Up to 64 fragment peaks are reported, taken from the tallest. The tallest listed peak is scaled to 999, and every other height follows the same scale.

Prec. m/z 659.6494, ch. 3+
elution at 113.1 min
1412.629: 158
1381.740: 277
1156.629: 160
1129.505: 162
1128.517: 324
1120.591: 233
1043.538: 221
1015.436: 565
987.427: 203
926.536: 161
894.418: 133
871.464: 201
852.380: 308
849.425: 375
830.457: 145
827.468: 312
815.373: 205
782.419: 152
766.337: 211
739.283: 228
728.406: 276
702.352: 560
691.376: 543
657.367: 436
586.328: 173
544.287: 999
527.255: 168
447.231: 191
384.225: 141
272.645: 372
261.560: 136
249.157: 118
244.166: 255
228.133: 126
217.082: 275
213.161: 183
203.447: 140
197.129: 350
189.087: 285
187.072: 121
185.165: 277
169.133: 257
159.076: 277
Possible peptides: {"IDDEHELYLFGTPGQSR": "90%"}
Modified residues: none
Chemical formula: C87H129N23O30
Backbone bonds with an ion: 7 of 16
Order not shown by the fragments: I1-E6, G11-T12, G14-R17
Peak labels: 544.287: y5, 1015.436: b8, 702.352: y7, 849.425: y8, 272.645: y5 2+, 1128.517: b9, 852.380: b7, 739.283: b6, 447.231: y4, 527.255: y5-NH3

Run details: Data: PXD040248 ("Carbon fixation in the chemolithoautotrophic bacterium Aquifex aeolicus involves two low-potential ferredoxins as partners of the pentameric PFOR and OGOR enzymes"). organism=Aquifex aeolicus. Experimental condition: strain: VF5; material: cells; medium: SME mineral medium with H2/CO2 and thiosulfate; time: late exponential phase; extract: soluble fraction. The sample was digested using trypsin. Instrument = Q Exactive; fragmentation = HCD.